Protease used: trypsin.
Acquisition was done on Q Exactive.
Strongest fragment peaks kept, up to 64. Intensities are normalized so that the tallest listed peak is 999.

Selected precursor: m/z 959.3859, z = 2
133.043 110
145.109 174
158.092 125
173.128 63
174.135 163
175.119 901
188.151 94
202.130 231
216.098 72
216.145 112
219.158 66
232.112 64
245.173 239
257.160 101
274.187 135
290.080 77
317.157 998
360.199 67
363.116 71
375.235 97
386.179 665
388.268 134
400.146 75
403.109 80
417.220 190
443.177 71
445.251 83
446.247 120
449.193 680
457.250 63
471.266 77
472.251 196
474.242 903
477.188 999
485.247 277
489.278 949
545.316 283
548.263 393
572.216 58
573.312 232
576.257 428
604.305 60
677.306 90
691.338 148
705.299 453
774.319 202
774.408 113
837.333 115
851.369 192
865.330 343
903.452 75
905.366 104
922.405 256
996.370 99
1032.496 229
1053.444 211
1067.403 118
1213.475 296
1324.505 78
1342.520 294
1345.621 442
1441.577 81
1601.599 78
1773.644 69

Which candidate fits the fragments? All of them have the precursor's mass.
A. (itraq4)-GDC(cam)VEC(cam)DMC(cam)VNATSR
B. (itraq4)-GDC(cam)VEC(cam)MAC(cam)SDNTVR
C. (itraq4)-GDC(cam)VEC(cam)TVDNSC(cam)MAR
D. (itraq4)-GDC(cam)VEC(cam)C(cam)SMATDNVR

Option B. Matched ions (b and y): 12 for A, 20 for B, 12 for C and 14 for D.

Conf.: almost certain
Peaks accounted for:
* 133.043 = imm(C(cam))
* 145.109 = tag ion
* 158.092 = y1-NH3
* 174.135 = a1
* 175.119 = y1
* 202.130 = b1
* 216.098 = NT internal
* 257.160 = y2-NH3
* 274.187 = y2
* 290.080 = EC(cam) internal
* 317.157 = b2
* 363.116 = C(cam)MA internal
* 375.235 = y3
* 449.193 = a3
* 471.266 = y4-H2O
* 472.251 = y4-NH3
* 477.188 = b3
* 489.278 = y4
* 548.263 = a4
* 576.257 = b4
* 604.305 = y5
* 677.306 = a5
* 691.338 = y6
* 705.299 = b5
* 837.333 = a6
* 851.369 = y7
* 865.330 = b6
* 922.405 = y8
* 996.370 = b7
* 1053.444 = y9
* 1067.403 = b8
* 1213.475 = y10
* 1324.505 = y11-H2O
* 1342.520 = y11
* 1441.577 = y12